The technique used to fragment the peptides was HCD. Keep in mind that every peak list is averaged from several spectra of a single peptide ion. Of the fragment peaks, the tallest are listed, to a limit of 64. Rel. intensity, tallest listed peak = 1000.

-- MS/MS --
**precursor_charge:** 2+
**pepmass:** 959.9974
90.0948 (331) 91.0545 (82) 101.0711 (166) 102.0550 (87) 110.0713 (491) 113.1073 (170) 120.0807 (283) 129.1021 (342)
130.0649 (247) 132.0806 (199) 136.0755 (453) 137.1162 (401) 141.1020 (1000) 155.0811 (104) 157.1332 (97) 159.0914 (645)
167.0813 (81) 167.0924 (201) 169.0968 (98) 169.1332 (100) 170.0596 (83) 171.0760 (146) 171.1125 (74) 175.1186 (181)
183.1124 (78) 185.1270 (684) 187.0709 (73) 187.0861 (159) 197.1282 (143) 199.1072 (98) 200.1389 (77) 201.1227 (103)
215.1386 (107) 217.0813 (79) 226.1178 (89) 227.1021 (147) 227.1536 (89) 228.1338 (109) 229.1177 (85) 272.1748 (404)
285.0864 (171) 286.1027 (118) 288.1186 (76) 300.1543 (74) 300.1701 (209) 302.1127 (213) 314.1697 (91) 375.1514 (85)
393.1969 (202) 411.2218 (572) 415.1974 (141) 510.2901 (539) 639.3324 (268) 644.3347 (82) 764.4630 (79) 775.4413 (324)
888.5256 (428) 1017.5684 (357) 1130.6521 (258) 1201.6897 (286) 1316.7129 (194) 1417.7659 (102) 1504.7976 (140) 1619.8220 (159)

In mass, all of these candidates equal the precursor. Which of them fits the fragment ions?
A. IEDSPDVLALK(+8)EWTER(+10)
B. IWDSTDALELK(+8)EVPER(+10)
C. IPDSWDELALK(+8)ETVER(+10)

Select B (IWDSTDALELK(+8)EVPER(+10)). How many b and y ions match? 3 for A, 16 for B and 2 for C.

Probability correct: 0.98
Fragment matches:
- 185.1270: y1
- 159.0914: W immonium
- 411.2218: y3
- 510.2901: y4
- 888.5256: y7
- 272.1748: a2
- 1017.5684: y8
- 775.4413: y6
- 1201.6897: y10
- 639.3324: y5
- 1130.6521: y9
- 302.1127: int WD
- 300.1701: b2
- 1316.7129: y11
- 1619.8220: y14
- 227.1021: int PE
- 197.1282: int VP
- 415.1974: b3
- 1504.7976: y13
- 201.1227: int EV-CO
- 1417.7659: y12
- 169.1332: int VP-CO
- 199.1072: int PE-CO
- 314.1697: y2
- 102.0550: E immonium
- 375.1514: int STDA
- 229.1177: int EV
- 217.0813: int TD
- 288.1186: int TDA
- 300.1543: int DAL
- 187.0709: int DA